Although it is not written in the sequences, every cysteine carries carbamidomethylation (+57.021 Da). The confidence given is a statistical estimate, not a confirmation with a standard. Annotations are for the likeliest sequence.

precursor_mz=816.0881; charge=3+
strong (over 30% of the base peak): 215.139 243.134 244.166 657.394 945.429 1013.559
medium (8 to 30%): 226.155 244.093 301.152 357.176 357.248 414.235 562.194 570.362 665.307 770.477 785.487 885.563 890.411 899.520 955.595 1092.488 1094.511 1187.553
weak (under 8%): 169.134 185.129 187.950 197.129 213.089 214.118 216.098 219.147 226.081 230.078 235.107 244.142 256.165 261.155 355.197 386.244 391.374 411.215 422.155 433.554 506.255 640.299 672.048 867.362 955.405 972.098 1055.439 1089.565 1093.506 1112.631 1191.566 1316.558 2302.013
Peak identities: 244.17 -> y2, 357.25 -> y3, 570.36 -> y6, 657.39 -> y7, 770.48 -> y8, 899.52 -> y9, 1013.56 -> y10, 1112.63 -> y11, 243.13 -> b2, 1187.55 -> b11, 226.16 -> y2-H2O, 215.14 -> a2, 214.12 -> VN internal, 216.10 -> NE-CO internal, 226.08 -> NE-H2O internal, 244.09 -> NE internal, 301.15 -> SGGV internal, 355.20 -> EPK internal, 357.18 -> NEI internal, 244.14 -> b2 13C
Leading candidate: LEPKEPGSGYEFVNEISGGVIPK (very likely, 90%)
Elemental formula: C111H172N26O36; Bonds covered: 10 of 22; Protein: Elongation factor G (fusA, P56002); Location: 513-535; Organism: Helicobacter pylori; Measured neutral mass: 2445.242 Da; Residues whose order the peaks leave open: L1-E2, P3-E11, G18-V20, P22-K23

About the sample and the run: Recorded for this sample: organism: Helicobacter pylori. Digestion protease: trypsin.